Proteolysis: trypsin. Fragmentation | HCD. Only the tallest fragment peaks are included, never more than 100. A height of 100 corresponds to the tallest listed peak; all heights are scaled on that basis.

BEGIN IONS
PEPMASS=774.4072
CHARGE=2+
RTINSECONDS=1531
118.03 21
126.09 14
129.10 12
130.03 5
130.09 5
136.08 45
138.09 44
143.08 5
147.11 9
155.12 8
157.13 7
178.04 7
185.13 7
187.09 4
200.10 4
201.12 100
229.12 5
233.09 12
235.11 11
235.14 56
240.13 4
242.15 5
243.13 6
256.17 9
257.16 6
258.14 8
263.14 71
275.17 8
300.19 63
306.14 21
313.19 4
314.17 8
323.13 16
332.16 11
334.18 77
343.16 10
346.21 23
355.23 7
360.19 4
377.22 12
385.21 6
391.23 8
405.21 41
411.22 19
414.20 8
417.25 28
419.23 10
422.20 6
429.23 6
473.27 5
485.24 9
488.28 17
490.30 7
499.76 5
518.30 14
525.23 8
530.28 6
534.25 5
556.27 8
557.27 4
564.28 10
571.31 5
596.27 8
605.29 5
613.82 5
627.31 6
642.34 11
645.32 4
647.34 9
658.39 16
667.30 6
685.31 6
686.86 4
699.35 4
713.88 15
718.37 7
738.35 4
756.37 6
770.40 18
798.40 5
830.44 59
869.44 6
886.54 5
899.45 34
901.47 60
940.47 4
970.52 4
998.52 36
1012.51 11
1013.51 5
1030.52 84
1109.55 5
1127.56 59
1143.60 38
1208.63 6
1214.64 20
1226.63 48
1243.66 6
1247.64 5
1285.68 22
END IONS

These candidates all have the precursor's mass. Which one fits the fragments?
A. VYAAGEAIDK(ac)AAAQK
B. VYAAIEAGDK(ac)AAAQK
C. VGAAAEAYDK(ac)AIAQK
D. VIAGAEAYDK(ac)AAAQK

B, that is, VYAAIEAGDK(ac)AAAQK.

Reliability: fairly high, 90%
Matched peaks:
126.09 imm K(ac)-NH3
129.10 y1-H2O
130.09 y1-NH3
136.08 imm Y
143.08 internal AA
147.11 y1
157.13 internal AI-CO
185.13 internal AI
200.10 internal AQ
235.11 internal YA
235.14 a2
242.15 internal K(ac)A
243.13 internal IE
256.17 internal AAI
257.16 y2-H2O
258.14 y2-NH3
263.14 b2
275.17 y2
306.14 internal YAA
313.19 internal K(ac)AA
314.17 internal AIE
334.18 b3
343.16 internal GDK(ac)
346.21 y3
377.22 a4
385.21 internal AAIE
405.21 b4
414.20 internal AGDK(ac)
417.25 y4
419.23 internal YAAI
488.28 y5
490.30 a5
518.30 b5
647.34 b6
658.39 y6
718.37 b7
830.44 y8
901.47 y9
1012.51 y10-H2O
1030.52 y10
1143.60 y11
1214.64 y12
1285.68 y13